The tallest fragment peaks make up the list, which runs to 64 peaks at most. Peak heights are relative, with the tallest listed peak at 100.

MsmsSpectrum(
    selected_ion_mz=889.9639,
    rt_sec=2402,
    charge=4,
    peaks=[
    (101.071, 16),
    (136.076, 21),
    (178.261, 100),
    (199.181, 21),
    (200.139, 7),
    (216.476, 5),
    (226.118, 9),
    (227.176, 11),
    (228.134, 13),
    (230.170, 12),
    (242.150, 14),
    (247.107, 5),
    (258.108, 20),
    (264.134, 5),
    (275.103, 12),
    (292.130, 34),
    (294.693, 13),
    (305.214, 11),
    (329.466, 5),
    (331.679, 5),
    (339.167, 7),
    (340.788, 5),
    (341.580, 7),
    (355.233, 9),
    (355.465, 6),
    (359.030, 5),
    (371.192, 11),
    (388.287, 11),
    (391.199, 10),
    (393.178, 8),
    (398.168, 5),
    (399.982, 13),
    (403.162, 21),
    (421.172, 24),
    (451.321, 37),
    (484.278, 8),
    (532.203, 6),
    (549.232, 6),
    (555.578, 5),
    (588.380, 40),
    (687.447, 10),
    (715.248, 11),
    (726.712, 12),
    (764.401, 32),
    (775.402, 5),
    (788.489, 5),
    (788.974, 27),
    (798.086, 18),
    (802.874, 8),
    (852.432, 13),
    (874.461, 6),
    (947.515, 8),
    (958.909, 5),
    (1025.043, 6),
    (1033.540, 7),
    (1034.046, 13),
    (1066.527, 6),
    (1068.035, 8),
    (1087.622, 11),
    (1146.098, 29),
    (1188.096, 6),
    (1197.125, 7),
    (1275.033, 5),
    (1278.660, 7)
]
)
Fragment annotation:
immonium Q 101.071
immonium Y 136.076
a_2 199.181
int(QV-28) 200.139
int(PQ) 226.118
b_2 227.176
int(QV) 228.134
int(LQ) 242.150
int(QE) 258.108
int(YQ-28) 264.134
int(YQ) 292.130
y_2(2+) 294.693
cleaved tag 305.214
b_3 355.233
int(LQE) 371.192
int(YQV) 391.199
int(QYT) 393.178
int(PQGD) 398.168
int(QEY-18) 403.162
int(QEY) 421.172
y_1 451.321
b_4 484.278
int(QEYQ) 549.232
y_2 588.380
y_3 687.447
y_16(3+) 764.401
b_6 775.402
y_4 788.489
y_9(2+) 788.974
y_17(3+) 798.086
y_18(3+) 852.432
b_7 874.461
y_12(2+) 947.515
y_14-17(2+) 1025.043
y_14(2+) 1033.540
y_14(2+) M+1 1034.046
y_7 1087.622
y_16(2+) 1146.098
y_17-17(2+) 1188.096
Best hit: ILQEYQVQYTPQGDSDDGK(tmtpro)GNQTVHK(tmtpro) 99%
Elemental formula: C142[13C]14H244N38[15N]4O52; From protein: Glutaminase kidney isoform, mitochondrial (Gls, D3Z7P3); Organism: Mus musculus; Precursor neutral mass: 3555.826 Da; Residues the ladder does not order: Y5-Q6, P11-Q12, G13-D14, S15-D17, G18-K19, G20-Q22

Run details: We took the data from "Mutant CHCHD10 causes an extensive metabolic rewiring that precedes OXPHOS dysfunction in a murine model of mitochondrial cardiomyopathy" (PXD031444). In terms of species, the sample is from Mus musculus. Sample details: material: heart. Digestion was done with trypsin. Instrument: Orbitrap Fusion Lumos, HCD.